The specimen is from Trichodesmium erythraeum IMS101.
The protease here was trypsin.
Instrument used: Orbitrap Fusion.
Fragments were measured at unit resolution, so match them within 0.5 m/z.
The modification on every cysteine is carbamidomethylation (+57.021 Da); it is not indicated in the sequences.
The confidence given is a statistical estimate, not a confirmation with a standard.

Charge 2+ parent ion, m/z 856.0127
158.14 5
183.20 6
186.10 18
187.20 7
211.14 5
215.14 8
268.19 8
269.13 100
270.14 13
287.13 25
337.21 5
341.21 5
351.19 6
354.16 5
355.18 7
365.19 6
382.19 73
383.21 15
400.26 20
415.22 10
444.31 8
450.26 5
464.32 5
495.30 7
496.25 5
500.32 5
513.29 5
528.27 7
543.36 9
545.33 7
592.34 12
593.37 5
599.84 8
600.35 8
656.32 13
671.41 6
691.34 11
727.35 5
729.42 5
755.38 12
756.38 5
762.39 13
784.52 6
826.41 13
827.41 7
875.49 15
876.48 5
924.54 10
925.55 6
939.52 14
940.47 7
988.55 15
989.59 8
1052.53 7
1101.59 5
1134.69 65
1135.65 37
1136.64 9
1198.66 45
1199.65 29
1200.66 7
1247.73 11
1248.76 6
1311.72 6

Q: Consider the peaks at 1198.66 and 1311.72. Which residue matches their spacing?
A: The interval measures 113.06 and matches leucine or isoleucine (L/I), residue mass 113.08.

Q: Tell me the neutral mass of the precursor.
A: First m/z − 1.00728, then × 2: 1710.011 Da.

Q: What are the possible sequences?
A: NATIIPLGM(+15.99)LQVALLK, 0.99

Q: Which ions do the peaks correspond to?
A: 158.14 is a2 | 186.10 is b2 | 269.13 is b3-H2O | 287.13 is b3 | 355.18 is y3-H2O | 382.19 is b4-H2O | 400.26 is b4 | 444.31 is y4 | 495.30 is b5-H2O | 513.29 is b5 | 543.36 is y5 | 592.34 is b6-H2O | 599.84 is y11²⁺ | 656.32 is y12²⁺ | 671.41 is y6 | 762.39 is b8-H2O | 784.52 is y7 | 988.55 is y9 | 989.59 is y9 iso1 | 1101.59 is y10 | 1198.66 is y11 | 1199.65 is y11 iso1 | 1311.72 is y12

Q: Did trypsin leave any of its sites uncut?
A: There are none.

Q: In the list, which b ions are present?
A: b2, b3, b4 and b5.

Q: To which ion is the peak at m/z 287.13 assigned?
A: The peak at m/z 287.13 belongs to b3, i.e. the first 3 residues (NAT), charge 1+.